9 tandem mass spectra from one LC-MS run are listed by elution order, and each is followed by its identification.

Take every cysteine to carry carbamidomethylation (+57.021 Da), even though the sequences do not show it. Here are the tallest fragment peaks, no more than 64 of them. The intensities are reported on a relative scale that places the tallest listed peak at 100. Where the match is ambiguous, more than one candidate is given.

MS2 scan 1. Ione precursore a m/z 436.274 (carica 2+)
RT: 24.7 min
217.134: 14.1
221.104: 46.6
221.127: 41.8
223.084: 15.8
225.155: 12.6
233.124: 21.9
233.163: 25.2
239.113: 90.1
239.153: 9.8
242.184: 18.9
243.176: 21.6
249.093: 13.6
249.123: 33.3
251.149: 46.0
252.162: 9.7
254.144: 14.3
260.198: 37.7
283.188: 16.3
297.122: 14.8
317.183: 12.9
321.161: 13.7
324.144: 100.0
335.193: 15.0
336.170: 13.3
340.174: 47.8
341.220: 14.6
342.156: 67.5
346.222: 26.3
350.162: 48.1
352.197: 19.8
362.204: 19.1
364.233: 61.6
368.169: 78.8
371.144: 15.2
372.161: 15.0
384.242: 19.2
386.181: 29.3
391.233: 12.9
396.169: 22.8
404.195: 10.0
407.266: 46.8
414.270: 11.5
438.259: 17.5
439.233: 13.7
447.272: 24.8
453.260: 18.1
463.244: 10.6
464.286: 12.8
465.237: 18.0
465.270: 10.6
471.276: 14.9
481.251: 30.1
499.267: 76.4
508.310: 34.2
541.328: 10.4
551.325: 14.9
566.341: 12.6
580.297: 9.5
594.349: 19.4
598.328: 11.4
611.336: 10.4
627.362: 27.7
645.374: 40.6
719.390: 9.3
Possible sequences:
1. LIHTFIK - very likely
Formula: C43H70N10O9
Theoretical neutral mass: 870.5327 Da
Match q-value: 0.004
Residues whose order the peaks leave open: I6-K7
Annotated peaks: 364.233 = b3 | 407.266 = y3 | 645.374 = y5 | 260.198 = y2 | 508.310 = y4 | 627.362 = y5-H2O | 346.222 = b3-H2O | 447.272 = b4-H2O | 242.184 = y2-H2O

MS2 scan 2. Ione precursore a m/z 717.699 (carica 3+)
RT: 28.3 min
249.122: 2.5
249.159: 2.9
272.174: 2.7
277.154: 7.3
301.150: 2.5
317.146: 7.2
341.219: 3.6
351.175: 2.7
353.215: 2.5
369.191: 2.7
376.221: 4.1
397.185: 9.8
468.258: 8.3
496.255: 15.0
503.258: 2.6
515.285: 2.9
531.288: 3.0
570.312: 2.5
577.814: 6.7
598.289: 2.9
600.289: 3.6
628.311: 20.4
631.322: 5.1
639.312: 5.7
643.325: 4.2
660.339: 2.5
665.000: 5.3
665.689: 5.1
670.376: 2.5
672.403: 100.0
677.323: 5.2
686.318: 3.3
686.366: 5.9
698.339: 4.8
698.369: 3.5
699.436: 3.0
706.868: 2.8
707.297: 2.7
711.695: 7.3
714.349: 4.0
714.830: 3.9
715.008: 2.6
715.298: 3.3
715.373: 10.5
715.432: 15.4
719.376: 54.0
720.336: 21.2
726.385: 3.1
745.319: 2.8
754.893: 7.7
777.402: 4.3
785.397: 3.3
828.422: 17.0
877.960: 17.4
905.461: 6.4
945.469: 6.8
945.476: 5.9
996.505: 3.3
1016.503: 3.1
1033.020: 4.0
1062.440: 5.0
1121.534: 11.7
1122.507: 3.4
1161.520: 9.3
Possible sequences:
1. SATHVFAASDRPTVIYSSNK - very likely
Formula: C94H147N27O31
Theoretical neutral mass: 2150.0756 Da
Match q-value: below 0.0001
Residues whose order the peaks leave open: S1-H4, S9-I15, Y16-K20
Annotated peaks: 719.376 = y13^2 | 877.960 = y16^2 | 828.422 = y15^2 | 496.255 = b5 | 397.185 = b4 | 468.258 = a5 | 754.893 = y14^2 | 711.695 = precursor-H2O^3 | 686.366 = a7 | 631.322 = y11-H2O^2 | 777.402 = b15^2 | 643.325 = b6 | 714.349 = b7 | 785.397 = b8 | 598.289 = y5 | 369.191 = a4

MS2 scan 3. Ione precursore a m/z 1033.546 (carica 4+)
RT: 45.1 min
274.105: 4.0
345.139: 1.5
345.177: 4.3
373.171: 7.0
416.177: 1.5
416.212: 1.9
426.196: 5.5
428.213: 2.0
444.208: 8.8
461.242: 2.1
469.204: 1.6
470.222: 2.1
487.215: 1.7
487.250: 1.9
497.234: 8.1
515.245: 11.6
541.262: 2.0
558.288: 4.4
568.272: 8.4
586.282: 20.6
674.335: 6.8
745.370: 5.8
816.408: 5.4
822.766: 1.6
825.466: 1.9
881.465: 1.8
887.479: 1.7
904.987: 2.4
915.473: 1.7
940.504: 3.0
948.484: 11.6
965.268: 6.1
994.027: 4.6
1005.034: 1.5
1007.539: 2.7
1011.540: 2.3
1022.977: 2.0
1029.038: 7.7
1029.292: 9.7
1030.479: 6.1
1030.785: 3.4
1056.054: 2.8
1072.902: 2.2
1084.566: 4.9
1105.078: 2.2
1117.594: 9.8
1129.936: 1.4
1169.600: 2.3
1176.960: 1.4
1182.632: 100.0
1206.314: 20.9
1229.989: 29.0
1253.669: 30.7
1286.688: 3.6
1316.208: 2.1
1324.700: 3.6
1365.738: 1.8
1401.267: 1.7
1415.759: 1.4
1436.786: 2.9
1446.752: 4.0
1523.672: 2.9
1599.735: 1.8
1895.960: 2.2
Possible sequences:
1. SADVAAAPVVTEKPITDKEVTIPTPVAEKEEVAAPVSDEK - very likely
Formula: C181H300N44O65
Theoretical neutral mass: 4130.1522 Da
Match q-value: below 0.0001
Residues whose order the peaks leave open: S1-A2, P8-V10, T11-E12, P14-D17, P23-E28, K29-E31, P35-K40
Annotated peaks: 1182.632 = y33^3 | 1253.669 = y36^3 | 1229.989 = y35^3 | 1206.314 = y34^3 | 586.282 = b7 | 515.245 = b6 | 948.484 = y18^2 | 1029.292 = precursor-NH3^4 | 444.208 = b5 | 568.272 = b7-H2O | 497.234 = b6-H2O | 1029.038 = precursor-H2O^4 | 373.171 = b4 | 674.335 = y6 | 965.268 = y37^4 | 745.370 = y7 | 426.196 = b5-H2O | 816.408 = y8 | 994.027 = y38^4 | 558.288 = a7 | 345.177 = a4 | 274.105 = b3 | 1446.752 = y27^2 | 1286.688 = y37^3 | 1007.539 = y28^3 | 1011.540 = b20^2 | 1169.600 = y22^2 | 1105.078 = y21^2 | 1072.902 = b31^3 | 1895.960 = y18 | 487.250 = a6 | 416.212 = a5 | 881.465 = b10 | 915.473 = y9 | 822.766 = y23^3 | 1005.034 = y19^2 | 1415.759 = b28^2

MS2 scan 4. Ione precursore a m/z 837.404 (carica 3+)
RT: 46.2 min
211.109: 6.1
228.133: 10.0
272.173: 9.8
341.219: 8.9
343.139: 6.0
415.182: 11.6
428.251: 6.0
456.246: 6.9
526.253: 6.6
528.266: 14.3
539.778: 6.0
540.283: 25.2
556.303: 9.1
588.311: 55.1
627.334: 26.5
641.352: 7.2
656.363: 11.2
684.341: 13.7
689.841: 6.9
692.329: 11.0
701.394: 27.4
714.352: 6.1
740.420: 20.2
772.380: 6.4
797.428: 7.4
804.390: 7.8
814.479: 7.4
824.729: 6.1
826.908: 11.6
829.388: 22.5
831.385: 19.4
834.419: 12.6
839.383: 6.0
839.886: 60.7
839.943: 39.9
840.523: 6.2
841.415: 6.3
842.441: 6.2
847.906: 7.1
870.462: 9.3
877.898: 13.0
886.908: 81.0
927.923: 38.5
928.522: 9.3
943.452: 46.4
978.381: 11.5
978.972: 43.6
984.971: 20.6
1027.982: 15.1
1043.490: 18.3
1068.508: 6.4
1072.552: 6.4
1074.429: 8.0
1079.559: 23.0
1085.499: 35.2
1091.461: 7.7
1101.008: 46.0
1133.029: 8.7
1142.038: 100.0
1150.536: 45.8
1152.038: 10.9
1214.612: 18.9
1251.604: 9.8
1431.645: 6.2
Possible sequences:
1. VQLDSICSNELGDPNAISEVHGR - very likely
Formula: C103H168N32O39S
Theoretical neutral mass: 2509.1867 Da
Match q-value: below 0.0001
Species: Arabidopsis thaliana
Residues whose order the peaks leave open: V1-Q2, S5-I6, N9-L11, G12-D13, P14-A16, S18-R23
Annotated peaks: 1142.038 = y21^2 | 927.923 = y17^2 | 1085.499 = y20^2 | 540.283 = y10^2 | 1079.559 = y10 | 1027.982 = y19^2 | 684.341 = y6 | 415.182 = int ELGD | 656.363 = b6 | 228.133 = b2 | 1251.604 = y12 | 341.219 = b3 | 1133.029 = y21-H2O^2 | 804.390 = y15^2 | 797.428 = y7 | 847.906 = y16^2 | 456.246 = b4 | 526.253 = b5-NH3 | 1431.645 = b13 | 211.109 = b2-NH3 | 428.251 = a4

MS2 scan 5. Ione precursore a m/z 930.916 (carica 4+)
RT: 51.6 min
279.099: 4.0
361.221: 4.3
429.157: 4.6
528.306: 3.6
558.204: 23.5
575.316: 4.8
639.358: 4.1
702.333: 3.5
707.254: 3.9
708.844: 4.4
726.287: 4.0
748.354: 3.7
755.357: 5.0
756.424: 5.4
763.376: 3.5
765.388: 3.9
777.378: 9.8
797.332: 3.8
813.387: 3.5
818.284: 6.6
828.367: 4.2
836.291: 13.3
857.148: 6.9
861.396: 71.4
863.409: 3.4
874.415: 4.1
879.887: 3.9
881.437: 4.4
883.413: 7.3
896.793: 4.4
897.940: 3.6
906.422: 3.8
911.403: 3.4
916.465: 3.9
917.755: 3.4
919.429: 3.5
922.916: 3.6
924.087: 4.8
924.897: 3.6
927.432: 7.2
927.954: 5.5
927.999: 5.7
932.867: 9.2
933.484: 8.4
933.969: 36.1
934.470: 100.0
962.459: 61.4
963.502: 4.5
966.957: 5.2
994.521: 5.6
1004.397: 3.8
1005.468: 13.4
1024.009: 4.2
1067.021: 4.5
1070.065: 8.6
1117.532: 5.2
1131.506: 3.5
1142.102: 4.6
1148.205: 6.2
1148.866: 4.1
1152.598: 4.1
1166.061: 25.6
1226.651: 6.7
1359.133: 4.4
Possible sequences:
1. DYPSDEEPAAEGEPTSILDEATHTNPADEHVVER - very likely
Formula: C156H234N42O64
Theoretical neutral mass: 3719.6347 Da
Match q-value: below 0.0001
Residues whose order the peaks leave open: D1-Y2, P3-E6, P8-A9, A10-E13, S16-I17, L18-T22, H23-A27, D28-E29, H30-R34
Annotated peaks: 861.396 = y32^4 | 962.459 = y27^3 | 1166.061 = y21^2 | 558.204 = int PSDEE | 1005.468 = y28^3 | 836.291 = b7 | 883.413 = y7 | 818.284 = b7-H2O | 1148.205 = y32^3 | 966.957 = y17^2 | 1117.532 = y20^2 | 1067.021 = y19^2 | 1359.133 = y25^2 | 639.358 = y5 | 279.099 = b2 | 707.254 = b6 | 1004.397 = b9 | 906.422 = y25^3 | 702.333 = y12^2

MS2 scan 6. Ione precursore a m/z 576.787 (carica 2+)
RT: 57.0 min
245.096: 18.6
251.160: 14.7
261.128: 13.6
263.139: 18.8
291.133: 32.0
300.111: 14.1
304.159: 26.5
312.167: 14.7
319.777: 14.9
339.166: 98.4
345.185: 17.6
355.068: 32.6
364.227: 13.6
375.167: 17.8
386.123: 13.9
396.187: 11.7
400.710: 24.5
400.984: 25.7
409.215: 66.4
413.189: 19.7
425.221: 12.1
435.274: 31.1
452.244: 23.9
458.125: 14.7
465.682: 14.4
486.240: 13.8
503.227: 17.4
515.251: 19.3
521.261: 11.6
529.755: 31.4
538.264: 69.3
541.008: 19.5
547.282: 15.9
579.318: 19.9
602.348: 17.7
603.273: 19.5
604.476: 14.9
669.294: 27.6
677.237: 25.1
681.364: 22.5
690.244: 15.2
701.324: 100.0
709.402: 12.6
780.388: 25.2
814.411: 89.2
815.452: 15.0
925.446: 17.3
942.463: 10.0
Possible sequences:
1. [-17.0265]-QVQLYEFSR - near certain
Formula: C53H77N13O16
Theoretical neutral mass: 1151.5611 Da
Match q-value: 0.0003
Residues whose order the peaks leave open: Q1-V2, F7-R9
Annotated peaks: 701.324 = y5 | 339.166 = b3 | 814.411 = y6 | 538.264 = y4 | 409.215 = y3 | 452.244 = b4 | 925.446 = y7-NH3 | 942.463 = y7

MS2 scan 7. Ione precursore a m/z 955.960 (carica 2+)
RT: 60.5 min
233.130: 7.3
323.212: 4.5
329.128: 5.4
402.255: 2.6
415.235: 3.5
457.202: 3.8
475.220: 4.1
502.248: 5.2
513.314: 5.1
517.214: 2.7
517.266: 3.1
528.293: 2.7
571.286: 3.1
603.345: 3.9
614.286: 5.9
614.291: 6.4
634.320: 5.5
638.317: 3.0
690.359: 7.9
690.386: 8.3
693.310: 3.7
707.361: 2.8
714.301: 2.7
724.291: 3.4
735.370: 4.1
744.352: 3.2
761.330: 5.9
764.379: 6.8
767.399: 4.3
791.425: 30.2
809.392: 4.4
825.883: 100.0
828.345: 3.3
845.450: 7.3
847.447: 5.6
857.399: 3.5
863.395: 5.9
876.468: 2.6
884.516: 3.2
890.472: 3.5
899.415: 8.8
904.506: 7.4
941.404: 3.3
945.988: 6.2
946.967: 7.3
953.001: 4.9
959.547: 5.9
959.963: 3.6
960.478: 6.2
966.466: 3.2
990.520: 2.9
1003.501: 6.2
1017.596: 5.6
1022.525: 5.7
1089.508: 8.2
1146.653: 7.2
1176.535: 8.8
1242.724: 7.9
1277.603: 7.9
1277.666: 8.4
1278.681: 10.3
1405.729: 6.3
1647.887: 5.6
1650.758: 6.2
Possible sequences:
1. LFPFETSEDSDGGIQIR - very likely
Formula: C84H127N21O30
Theoretical neutral mass: 1909.9058 Da
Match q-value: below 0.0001
Residues whose order the peaks leave open: P3-E5, S10-R17
Annotated peaks: 825.883 = y15^2 | 899.415 = y16^2 | 1176.535 = y11 | 1089.508 = y10 | 1277.603 = y12 | 946.967 = precursor-H2O^2 | 845.450 = y8 | 1650.758 = y15 | 960.478 = y9 | 634.320 = b5 | 475.220 = int PFET | 735.370 = b6

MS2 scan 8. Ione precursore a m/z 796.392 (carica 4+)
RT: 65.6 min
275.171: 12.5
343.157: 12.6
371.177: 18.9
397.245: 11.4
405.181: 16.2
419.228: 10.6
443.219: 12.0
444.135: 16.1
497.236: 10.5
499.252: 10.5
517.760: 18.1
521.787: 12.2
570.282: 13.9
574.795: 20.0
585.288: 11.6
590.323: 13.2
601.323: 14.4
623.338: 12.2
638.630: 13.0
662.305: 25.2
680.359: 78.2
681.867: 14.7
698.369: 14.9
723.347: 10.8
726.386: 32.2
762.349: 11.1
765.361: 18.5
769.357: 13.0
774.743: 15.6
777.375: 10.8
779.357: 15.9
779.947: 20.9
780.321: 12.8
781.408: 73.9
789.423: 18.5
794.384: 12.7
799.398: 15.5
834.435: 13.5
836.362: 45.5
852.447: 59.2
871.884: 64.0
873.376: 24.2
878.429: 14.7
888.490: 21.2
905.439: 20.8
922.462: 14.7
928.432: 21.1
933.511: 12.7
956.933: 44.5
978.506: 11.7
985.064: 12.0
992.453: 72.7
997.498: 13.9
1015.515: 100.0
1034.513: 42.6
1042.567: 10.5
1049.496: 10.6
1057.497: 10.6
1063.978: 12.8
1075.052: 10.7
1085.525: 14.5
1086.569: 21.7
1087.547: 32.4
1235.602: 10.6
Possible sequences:
1. VFGCHSSSVHEEAMLAIGALAYATGTEFVK - very likely
Formula: C141H216N36O44S2
Theoretical neutral mass: 3181.5213 Da
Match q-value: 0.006
Residues whose order the peaks leave open: V1-E11, E12-L15, L20-A21, T26-K30
Annotated peaks: 1015.515 = y9 | 680.359 = y6 | 781.408 = y7 | 992.453 = b19^2 | 871.884 = b16^2 | 852.447 = y8 | 836.362 = b15^2 | 956.933 = b18^2 | 1034.513 = y20-NH3^2 | 928.432 = b17^2 | 997.498 = y9-H2O | 834.435 = y8-H2O | 623.338 = y5 | 978.506 = y19^2 | 723.347 = b21^3 | 419.228 = int ALAY | 499.252 = y9-H2O^2

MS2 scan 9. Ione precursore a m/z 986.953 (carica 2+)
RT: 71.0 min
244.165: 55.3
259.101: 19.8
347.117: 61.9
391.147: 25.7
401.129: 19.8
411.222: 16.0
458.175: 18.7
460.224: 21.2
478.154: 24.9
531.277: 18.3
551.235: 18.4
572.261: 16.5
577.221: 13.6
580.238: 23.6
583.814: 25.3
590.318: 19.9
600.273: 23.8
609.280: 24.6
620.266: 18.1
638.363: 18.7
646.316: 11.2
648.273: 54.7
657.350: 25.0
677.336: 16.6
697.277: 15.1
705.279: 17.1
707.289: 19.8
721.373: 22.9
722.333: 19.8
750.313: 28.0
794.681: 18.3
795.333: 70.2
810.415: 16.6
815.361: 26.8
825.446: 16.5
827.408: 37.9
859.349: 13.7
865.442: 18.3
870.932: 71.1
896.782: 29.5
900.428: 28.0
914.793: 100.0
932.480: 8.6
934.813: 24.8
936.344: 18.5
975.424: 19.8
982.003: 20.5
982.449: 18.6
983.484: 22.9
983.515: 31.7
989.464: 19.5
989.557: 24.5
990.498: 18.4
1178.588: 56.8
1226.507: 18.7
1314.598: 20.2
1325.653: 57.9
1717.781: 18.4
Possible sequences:
1. WCMVAFPDDYMTLVPK - very likely
Formula: C91H133N19O24S3
Theoretical neutral mass: 1971.8933 Da
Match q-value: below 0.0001
Residues whose order the peaks leave open: W1-C2, P7-V14, P15-K16
Annotated peaks: 795.333 = b6 | 347.117 = b2 | 1325.653 = y11 | 1178.588 = y10 | 244.165 = y2 | 648.273 = b5 | 391.147 = int CMV | 478.154 = b3 | 620.266 = a5 | 577.221 = b4

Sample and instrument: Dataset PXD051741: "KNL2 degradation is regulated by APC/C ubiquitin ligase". Sample species: Arabidopsis thaliana. Conditions of this sample: extract: IgG bead affinity purification, in-gel tryptic digest. Proteolysis was carried out with trypsin. For these measurements the instrument was maXis.